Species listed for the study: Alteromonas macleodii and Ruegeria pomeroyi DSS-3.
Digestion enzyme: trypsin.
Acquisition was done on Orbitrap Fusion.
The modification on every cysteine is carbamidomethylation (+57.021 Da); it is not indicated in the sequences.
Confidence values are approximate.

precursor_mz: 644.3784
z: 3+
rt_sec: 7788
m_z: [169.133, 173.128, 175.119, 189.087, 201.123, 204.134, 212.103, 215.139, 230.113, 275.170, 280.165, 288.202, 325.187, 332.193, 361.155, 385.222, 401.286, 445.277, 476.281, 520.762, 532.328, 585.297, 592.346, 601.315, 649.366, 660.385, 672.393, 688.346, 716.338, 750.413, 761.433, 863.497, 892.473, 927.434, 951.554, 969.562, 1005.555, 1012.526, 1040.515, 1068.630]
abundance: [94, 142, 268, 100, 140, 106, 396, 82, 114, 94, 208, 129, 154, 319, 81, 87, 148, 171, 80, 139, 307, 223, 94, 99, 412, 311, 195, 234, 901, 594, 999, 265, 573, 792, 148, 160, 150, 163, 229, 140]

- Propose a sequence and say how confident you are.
  STLEKLPVTVITGFLGAGK, near certain, 99%

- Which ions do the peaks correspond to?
  189.09 = b2; 204.13 = y2; 275.17 = y3; 325.19 = y7^2+; 332.19 = y4; 385.22 = b7^2+; 445.28 = y5; 476.28 = b9-H2O^2+; 592.35 = y6; 649.37 = y7; 672.39 = b6; 750.41 = y8; 863.50 = y9; 951.55 = b9-H2O; 969.56 = b9; 1068.63 = b10
Likely co-fragmented peptide: DLREAMPNLMTQMLLR, 3+, precursor 644.66. Ions: 175.12 = y1; 288.20 = y2; 401.29 = y3; 532.33 = y4; 585.30 = b5; 660.39 = y5; 716.34 = b6; 761.43 = y6; 892.47 = y7; 927.43 = b8; 1005.56 = y8; 1040.52 = b9